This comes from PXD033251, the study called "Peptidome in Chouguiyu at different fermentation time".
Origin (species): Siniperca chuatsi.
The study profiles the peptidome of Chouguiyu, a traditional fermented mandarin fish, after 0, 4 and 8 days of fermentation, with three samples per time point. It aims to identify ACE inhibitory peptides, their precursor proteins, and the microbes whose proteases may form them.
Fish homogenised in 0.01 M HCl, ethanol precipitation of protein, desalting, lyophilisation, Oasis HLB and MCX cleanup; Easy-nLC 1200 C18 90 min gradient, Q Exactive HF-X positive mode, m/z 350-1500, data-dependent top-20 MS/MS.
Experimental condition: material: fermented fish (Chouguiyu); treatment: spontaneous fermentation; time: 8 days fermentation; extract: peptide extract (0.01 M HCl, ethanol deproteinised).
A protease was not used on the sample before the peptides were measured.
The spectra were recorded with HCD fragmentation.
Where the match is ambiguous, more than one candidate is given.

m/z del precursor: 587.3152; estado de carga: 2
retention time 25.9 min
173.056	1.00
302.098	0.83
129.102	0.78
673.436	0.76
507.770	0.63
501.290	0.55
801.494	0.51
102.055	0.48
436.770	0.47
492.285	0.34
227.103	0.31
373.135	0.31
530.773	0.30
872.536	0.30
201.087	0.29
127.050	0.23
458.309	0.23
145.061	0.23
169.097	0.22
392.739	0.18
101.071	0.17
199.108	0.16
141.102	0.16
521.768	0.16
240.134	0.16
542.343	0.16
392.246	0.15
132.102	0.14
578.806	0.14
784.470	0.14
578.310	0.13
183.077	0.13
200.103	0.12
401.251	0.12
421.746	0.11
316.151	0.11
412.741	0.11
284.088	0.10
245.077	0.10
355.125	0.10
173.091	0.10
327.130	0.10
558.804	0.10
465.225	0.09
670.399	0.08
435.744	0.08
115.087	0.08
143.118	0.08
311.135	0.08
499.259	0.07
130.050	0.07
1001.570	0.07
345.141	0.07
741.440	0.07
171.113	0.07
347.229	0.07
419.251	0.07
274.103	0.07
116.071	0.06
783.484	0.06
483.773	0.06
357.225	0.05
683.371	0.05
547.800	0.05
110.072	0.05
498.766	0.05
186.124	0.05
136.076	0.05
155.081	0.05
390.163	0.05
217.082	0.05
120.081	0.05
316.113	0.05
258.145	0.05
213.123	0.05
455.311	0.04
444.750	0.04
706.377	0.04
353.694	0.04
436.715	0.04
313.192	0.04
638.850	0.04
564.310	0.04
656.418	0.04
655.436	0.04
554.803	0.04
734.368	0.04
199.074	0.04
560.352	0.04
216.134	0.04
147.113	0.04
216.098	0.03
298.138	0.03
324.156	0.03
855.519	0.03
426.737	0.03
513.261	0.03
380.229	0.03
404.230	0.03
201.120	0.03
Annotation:
* 132.102 = y(1)+
* 458.309 = y(4)+
* 673.436 = y(6)+
* 801.494 = y(7)+
* 401.251 = y(7)++
* 872.536 = y(8)+
* 436.770 = y(8)++
* 1001.570 = y(9)+
* 501.290 = y(9)++
* 558.804 = y(10)++
* 173.056 = b(2)+
* 302.098 = b(3)+
* 373.135 = b(4)+
* 436.715 = b(8)++
* 465.225 = b(9)++
* 521.768 = b(10)++
* 783.484 = y(7)-H2O+
* 784.470 = y(7)-NH3+
* 392.246 = y(7)-H2O++
* 392.739 = y(7)-NH3++
* 492.285 = y(9)-H2O++
* 284.088 = b(3)-H2O+
* 355.125 = b(4)-H2O+
* 145.061 = a(2)+
* 274.103 = a(3)+
* 345.141 = a(4)+
* 578.310 = prec-H2O++
* 578.806 = prec-NH3++
* 143.118 = int GI-CO
* 171.113 = int GI
* 173.091 = int EA-CO
* 183.077 = int EA-H2O
* 200.103 = int AQ
* 201.087 = int EA
* 216.098 = int QS
* 216.134 = int SK
* 217.082 = int DE-CO
* 245.077 = int DE
* 316.113 = int DEA
* 455.311 = int KRGI
* 101.071 = imm Q
* 102.055 = imm E
Peptide: GDEAQSKRGIL
Confidence: confident
PTMs: none
Calculated mass: 1172.6149 Da
Precursor mass error: +0.8 ppm
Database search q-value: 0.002
Neutral mass: 1172.616 Da